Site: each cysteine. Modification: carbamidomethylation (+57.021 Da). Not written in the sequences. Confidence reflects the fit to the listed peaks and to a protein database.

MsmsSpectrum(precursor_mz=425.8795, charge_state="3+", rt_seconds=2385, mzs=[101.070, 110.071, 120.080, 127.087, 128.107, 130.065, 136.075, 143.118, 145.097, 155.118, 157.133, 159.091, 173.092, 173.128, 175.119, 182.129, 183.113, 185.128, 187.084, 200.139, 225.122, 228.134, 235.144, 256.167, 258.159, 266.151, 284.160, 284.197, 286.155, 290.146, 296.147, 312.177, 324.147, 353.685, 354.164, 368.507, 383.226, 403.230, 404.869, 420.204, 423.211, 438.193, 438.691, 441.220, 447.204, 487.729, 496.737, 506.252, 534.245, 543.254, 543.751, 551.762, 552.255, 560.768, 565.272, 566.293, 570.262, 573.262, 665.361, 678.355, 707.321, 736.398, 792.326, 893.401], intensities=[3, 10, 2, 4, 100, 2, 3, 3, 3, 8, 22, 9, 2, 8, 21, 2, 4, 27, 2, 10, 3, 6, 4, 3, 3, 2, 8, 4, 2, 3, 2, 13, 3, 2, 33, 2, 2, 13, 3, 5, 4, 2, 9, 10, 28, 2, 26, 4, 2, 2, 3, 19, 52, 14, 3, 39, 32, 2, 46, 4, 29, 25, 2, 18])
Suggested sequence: [+42.0106]-IQVWHEEHR
Certainty: almost certain, 99%
Other candidates: none
PTMs: acetylation on the N-terminus
Mass error: +0.8 ppm
Matched intensity: 65%
Protein: Moesin (MSN, P26038)
Position in protein: 172-180
Neutral mass: 1274.617 Da
Order not fixed by the main ion series: none
Matched peaks: 175.119 [y1]; 312.177 [y2]; 441.220 [y3]; 570.262 [y4]; 707.321 [y5]; 354.164 [y5^2]; 893.401 [y6]; 447.204 [y6^2]; 496.737 [y7^2]; 560.768 [y8^2]; 284.160 [b2]; 383.226 [b3]; 353.685 [b5^2]; 423.211 [y3-H2O]; 552.255 [y4-H2O]; 438.691 [y6-NH3^2]; 487.729 [y7-H2O^2]; 551.762 [y8-H2O^2]; 266.151 [b2-H2O]; 128.107 [a1]; 256.167 [a2]; 420.204 [prec-NH3^3]; 200.139 [QV-CO internal]; 228.134 [QV internal]; 258.159 [VW-CO internal]; 286.155 [VW internal]; 324.147 [WH internal]; 101.070 [Q immonium]; 110.071 [H immonium]; 159.091 [W immonium]

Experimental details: The sample comes from Homo sapiens. The peptides come from proteins digested with trypsin. The data were collected using HCD fragmentation.